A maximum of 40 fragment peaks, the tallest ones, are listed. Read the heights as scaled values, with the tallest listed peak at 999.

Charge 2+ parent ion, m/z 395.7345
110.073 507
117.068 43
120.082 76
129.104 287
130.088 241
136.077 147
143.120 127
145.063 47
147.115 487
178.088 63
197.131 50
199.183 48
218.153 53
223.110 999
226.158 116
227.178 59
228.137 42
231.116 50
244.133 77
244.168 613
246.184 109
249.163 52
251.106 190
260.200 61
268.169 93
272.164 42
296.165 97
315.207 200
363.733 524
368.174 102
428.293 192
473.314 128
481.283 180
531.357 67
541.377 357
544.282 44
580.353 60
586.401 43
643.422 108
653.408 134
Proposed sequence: M[Oxidation]GLNLVK
Estimated confidence: high
PTMs: oxidation on M1; Elemental formula: C34H63N9O10S; Monoisotopic mass: 789.4419 Da; Cleavages seen: 5 of 6; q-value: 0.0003; Protein: Decarboxylating 6-phosphogluconate dehydrogenase (gnd, A0AB35G114); Residues: 11-17; Taxon: Leuconostoc gelidum; Order not shown by the fragments: N4-L5
Annotated peaks: y1-H2O 129.10, y1-NH3 130.09, y1 147.12, y2 246.18, precursor-CH4SO^2+ 363.73, y4 473.31, b5-CH4SO 481.28, b6-CH4SO 580.35, y5 586.40, y6 643.42

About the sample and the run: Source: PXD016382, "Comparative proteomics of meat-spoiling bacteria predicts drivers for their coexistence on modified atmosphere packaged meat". Conditions of this sample: material: bacterial cells; medium: meat simulation medium; time: exponential growth phase. For digestion, trypsin was used. Spectra were recorded on Q Exactive HF-X using HCD fragmentation.